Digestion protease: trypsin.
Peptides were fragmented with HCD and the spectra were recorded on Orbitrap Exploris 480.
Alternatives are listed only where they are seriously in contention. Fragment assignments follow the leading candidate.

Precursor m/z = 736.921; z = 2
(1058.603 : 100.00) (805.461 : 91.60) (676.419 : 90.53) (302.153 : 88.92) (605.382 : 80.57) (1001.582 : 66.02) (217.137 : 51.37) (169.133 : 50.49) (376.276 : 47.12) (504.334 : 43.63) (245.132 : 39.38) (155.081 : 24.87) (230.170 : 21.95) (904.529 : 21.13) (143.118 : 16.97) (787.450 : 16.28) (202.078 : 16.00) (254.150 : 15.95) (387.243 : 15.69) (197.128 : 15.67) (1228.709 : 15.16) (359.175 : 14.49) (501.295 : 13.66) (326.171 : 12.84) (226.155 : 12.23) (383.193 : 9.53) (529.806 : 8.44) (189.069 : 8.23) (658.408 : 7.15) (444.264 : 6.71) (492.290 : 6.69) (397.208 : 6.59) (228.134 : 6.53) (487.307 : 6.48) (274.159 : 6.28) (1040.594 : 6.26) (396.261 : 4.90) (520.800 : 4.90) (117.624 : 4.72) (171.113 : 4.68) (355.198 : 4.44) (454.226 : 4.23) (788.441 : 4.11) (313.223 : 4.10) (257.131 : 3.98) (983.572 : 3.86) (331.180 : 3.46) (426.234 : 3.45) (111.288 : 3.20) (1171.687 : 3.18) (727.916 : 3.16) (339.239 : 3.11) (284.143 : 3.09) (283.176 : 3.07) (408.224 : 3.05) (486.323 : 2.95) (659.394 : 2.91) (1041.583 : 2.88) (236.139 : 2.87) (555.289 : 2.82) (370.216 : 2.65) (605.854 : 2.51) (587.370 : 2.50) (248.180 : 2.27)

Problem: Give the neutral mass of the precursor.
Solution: 1471.827 Da, obtained as 2 × (m/z − 1.00728).

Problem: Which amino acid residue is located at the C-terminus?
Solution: K (lysine).

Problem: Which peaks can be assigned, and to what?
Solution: 376.276 -> y1 +K[TMT6plex] | 504.334 -> y2 +Q | 605.382 -> y3 +T | 676.419 -> y4 +A | 805.461 -> y5 +E | 904.529 -> y6 +V | 1001.582 -> y7 +P | 501.295 -> y7^2 | 1058.603 -> y8 +G | 529.806 -> y8^2 | 1171.687 -> y9 +I | 1228.709 -> y10 +G | 245.132 -> b2 +IM | 302.153 -> b3 +G | 486.323 -> y2-H2O | 487.307 -> y2-NH3 | 587.370 -> y3-H2O | 658.408 -> y4-H2O | 659.394 -> y4-NH3 | 787.450 -> y5-H2O | 788.441 -> y5-NH3 | 983.572 -> y7-H2O | 492.290 -> y7-H2O^2 | 1040.594 -> y8-H2O | 1041.583 -> y8-NH3 | 520.800 -> y8-H2O^2 | 605.854 -> y10-H2O^2 | 284.143 -> b3-H2O | 217.137 -> a2 | 274.159 -> a3 | 727.916 -> precursor-H2O^2 | 143.118 -> int GI-CO | 155.081 -> int GP | 169.133 -> int PV-CO | 171.113 -> int GI | 189.069 -> int MG | 197.128 -> int PV | 228.134 -> int GIG | 254.150 -> int GPV | 326.171 -> int PVE | 359.175 -> int MGIG | 383.193 -> int GPVE | 397.208 -> int PVEA | 230.170 -> whole tag

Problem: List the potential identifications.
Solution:
* IMGIGPVEATQK[TMT6plex] (99%)

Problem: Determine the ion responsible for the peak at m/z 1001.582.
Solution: m/z 1001.582 is assigned as y7, that is, the last 7 residues (PVEATQK), charge 1+.

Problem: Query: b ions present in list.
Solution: b2 and b3.

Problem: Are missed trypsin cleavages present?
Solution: No site was missed.